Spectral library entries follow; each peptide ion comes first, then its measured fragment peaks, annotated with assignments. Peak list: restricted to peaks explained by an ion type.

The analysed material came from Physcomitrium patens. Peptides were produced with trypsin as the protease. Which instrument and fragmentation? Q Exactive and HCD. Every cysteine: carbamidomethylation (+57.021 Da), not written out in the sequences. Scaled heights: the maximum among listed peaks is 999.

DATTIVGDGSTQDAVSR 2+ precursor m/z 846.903
187.071, 93 b2
187.144, 109 int TI-CO
215.137, 95 int TI
288.118, 161 b3
371.156, 594 b4-H2O
389.168, 102 b4
432.257, 190 y4
484.239, 378 b5-H2O
502.252, 118 b5
601.318, 120 b6
675.352, 128 y6
838.387, 141 parent-NH3^2
920.437, 211 y9
1035.465, 233 y10
1074.478, 105 y11-H2O
1092.497, 999 y11
1191.565, 587 y12
Certainty: confident

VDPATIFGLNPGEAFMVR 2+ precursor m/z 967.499
120.081, 285 F immonium
141.102, 128 int PA-CO
169.097, 253 int PA
175.119, 156 y1
187.143, 53 int TI-CO
197.129, 86 int TI-H2O
213.086, 88 int DP
215.138, 55 int TI
252.134, 483 int PAT-H2O
270.144, 338 int PAT
274.186, 53 y2
284.123, 123 int DPA
312.154, 66 b3
385.170, 52 int DPAT
405.226, 60 y3
466.228, 159 b5-H2O
484.239, 124 b5
530.293, 62 int PATIF
579.313, 196 b6-H2O
597.325, 126 b6
623.338, 124 y5
744.385, 62 b7
801.409, 66 b8
809.395, 62 y7
851.439, 64 y16-H2O^2
860.444, 65 y16^2
906.450, 788 y8
1020.494, 456 y9
1133.580, 198 y10
1190.602, 710 y11
1337.663, 999 y12
1450.753, 196 y13
1551.814, 141 y14
Certainty: confident